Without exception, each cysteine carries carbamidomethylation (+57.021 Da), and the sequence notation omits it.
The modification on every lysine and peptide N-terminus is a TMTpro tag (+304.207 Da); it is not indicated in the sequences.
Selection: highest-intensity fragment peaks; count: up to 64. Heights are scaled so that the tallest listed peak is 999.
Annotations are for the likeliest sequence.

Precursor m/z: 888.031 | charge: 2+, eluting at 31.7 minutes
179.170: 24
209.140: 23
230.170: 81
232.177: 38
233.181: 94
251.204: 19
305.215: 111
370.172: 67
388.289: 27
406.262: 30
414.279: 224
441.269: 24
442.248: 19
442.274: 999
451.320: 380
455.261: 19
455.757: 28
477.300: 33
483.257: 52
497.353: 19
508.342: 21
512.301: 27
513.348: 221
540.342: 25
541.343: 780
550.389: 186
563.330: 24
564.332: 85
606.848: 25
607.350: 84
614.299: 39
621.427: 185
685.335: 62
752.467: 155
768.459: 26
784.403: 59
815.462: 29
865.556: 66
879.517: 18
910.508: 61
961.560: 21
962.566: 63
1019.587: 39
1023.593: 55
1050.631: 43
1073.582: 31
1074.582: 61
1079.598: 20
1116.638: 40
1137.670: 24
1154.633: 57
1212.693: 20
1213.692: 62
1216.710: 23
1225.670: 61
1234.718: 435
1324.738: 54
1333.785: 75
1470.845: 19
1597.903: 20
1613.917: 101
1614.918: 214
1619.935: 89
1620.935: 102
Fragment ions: 451.320 y1, 550.389 y2, 621.427 y3, 752.467 y4, 865.556 y5, 1050.631 y7, 1137.670 y8, 1234.718 y9, 1333.785 y10, 442.274 b1, 541.343 b2, 910.508 b6, 455.757 b6++, 1023.593 b7, 512.301 b7++, 1154.633 b8, 1225.670 b9, 1324.738 b10, 1216.710 y9-H2O, 414.279 a1, 513.348 a2, 879.517 parent-NH3++, 370.172 internal-PSGQ, 483.257 internal-PSGQI, 614.299 internal-PSGQIM, 305.215 cleaved tag
Putative peptide: HVPSGQIMAVK [0.99]
PTMs: only the fixed ones | Chemical formula: C67[13C]14H137N17[15N]4O20S | Theoretical neutral mass: 1774.0421 Da | Share of listed intensity explained: 71% | Backbone bonds with an ion: 9 of 10 | Protein's organism: Homo sapiens | Precursor neutral mass: 1774.047 Da
Probable second peptide in the scan: TASPPGPPPYGK, charge 2, m/z 889.01; its peaks: 477.300 b2, 508.342 y2, 564.332 b3, 768.459 y4, 815.462 b6, 962.566 y6, 1019.587 y7, 1116.638 y8, 1213.692 y9

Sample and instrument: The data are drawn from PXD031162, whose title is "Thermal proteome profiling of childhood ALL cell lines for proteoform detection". Origin (species): Homo sapiens. Conditions of this sample: material: cells; health: childhood B cell precursor acute lymphoblastic leukemia; extract: soluble protein after heat treatment; fraction: 57. Digestion of the proteins employed trypsin. Fragmentation by HCD; spectra measured on Q Exactive HF.